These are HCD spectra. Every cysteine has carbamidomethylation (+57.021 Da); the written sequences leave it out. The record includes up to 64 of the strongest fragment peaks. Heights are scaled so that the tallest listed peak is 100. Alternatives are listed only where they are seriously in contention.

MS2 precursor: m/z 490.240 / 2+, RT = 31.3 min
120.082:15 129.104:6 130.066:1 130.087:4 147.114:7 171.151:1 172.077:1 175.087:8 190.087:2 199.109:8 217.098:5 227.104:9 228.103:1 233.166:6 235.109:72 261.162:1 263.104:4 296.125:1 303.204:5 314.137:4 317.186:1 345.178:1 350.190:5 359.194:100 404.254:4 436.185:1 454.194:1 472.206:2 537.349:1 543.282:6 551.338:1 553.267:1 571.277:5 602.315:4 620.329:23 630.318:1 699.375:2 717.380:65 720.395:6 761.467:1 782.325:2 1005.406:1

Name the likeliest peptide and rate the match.
DFPESTGVK
Chance of being right: 0.98

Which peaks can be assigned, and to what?
147.114	y(1)
303.204	y(3)
404.254	y(4)
620.329	y(6)
717.380	y(7)
359.194	y(7) 2+
263.104	b(2)
129.104	y(1)-H2O
130.087	y(1)-NH3
602.315	y(6)-H2O
699.375	y(7)-H2O
350.190	y(7)-H2O 2+
235.109	a(2)
199.109	internal PE-CO
227.104	internal PE
296.125	internal PES-H2O
314.137	internal PES
345.178	internal STGV
472.206	internal PESTG
571.277	internal PESTGV
120.082	immonium F